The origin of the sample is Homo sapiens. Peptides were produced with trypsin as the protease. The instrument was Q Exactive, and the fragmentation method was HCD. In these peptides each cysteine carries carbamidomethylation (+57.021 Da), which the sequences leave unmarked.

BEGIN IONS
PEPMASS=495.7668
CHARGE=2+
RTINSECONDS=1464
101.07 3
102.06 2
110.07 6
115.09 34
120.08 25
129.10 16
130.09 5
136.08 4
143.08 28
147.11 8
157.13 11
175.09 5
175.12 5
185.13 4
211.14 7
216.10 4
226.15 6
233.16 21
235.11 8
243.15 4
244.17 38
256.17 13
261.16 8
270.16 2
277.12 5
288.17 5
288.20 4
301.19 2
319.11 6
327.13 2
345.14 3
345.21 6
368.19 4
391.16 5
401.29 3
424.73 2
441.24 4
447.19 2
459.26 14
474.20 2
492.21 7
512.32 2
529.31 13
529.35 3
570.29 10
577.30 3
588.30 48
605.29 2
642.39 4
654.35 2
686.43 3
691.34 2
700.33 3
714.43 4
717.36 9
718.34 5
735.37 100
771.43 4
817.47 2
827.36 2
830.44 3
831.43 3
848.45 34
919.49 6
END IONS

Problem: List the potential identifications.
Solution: AALFENTPK [very high, 99%]

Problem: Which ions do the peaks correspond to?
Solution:
- y1, 147.11
- y2, 244.17
- y3, 345.21
- y4, 459.26
- y5, 588.30
- y6, 735.37
- y6++, 368.19
- y7, 848.45
- y7++, 424.73
- y8, 919.49
- b2, 143.08
- b3, 256.17
- y1-H2O, 129.10
- y1-NH3, 130.09
- y2-H2O, 226.15
- y4-H2O, 441.24
- y5-H2O, 570.29
- y6-H2O, 717.36
- y6-NH3, 718.34
- y7-H2O, 830.44
- y7-NH3, 831.43
- a2, 115.09
- AL-CO internal, 157.13
- AL internal, 185.13
- NT internal, 216.10
- LF-CO internal, 233.16
- LF internal, 261.16
- FE internal, 277.12
- ENT-H2O internal, 327.13
- ENT internal, 345.14
- FEN internal, 391.16
- FENT internal, 492.21
- Imm-E, 102.06
- Imm-F, 120.08

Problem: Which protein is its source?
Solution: Phosphorylase b kinase gamma catalytic chain, skeletal muscle/heart isoform (PHKG1, Q16816), residues 368 to 376.

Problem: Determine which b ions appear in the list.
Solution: b2 and b3.

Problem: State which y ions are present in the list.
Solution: y1, y2, y3, y4, y5, y6, y7 and y8.